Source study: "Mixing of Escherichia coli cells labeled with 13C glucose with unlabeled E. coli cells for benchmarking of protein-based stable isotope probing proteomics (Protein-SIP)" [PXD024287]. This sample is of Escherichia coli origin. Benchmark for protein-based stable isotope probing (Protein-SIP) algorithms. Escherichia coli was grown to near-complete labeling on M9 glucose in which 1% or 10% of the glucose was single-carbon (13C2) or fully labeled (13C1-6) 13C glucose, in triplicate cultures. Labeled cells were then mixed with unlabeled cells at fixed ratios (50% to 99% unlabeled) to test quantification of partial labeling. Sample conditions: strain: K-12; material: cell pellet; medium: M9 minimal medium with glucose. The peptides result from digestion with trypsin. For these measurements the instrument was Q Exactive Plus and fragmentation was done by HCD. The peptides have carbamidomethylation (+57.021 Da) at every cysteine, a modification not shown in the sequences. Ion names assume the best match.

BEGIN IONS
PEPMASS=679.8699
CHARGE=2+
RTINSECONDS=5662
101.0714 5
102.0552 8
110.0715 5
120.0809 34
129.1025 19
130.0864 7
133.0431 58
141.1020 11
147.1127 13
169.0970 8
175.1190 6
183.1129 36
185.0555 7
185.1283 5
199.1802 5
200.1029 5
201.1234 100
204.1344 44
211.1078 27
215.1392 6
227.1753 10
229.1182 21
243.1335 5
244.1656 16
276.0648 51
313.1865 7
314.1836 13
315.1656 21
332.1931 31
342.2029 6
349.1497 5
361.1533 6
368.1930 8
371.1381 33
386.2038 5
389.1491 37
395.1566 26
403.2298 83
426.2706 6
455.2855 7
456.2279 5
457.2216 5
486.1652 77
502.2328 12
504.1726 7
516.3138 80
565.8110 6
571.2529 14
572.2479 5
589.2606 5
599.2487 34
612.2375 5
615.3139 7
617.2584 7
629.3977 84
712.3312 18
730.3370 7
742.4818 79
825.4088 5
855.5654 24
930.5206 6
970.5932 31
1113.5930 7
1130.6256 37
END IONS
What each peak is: 147.1127 y1, 204.1344 y2, 332.1931 y3, 403.2298 y4, 516.3138 y5, 629.3977 y6, 742.4818 y7, 855.5654 y8, 970.5932 y9, 1130.6256 y10, 565.8110 y10^2, 229.1182 b2, 389.1491 b3, 504.1726 b4, 617.2584 b5, 730.3370 b6, 129.1025 y1-18, 130.0864 y1-17, 314.1836 y3-18, 315.1656 y3-17, 386.2038 y4-17, 1113.5930 y10-17, 211.1078 b2-18, 371.1381 b3-18, 486.1652 b4-18, 599.2487 b5-18, 712.3312 b6-18, 102.0552 a1, 201.1234 a2, 361.1533 a3, 589.2606 a5, 185.1283 int(LA), 199.1802 int(LL-28), 200.1029 int(AQ), 227.1753 int(LL), 276.0648 int(CD), 313.1865 int(LAQ), 342.2029 int(DLL), 426.2706 int(LLAQ), 455.2855 int(DLLL), 502.2328 int(CDLL), 101.0714 immonium Q, 133.0431 immonium C(cam)
Best match: EVCDLLLLAQGK
Match probability: 99%
Modified residues: only the fixed ones
Theoretical neutral mass: 1357.7275 Da
Backbone bonds with an ion: 10 of 11
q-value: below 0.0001
Observed mass: 1357.725 Da
Residues the ladder does not order: E1-V2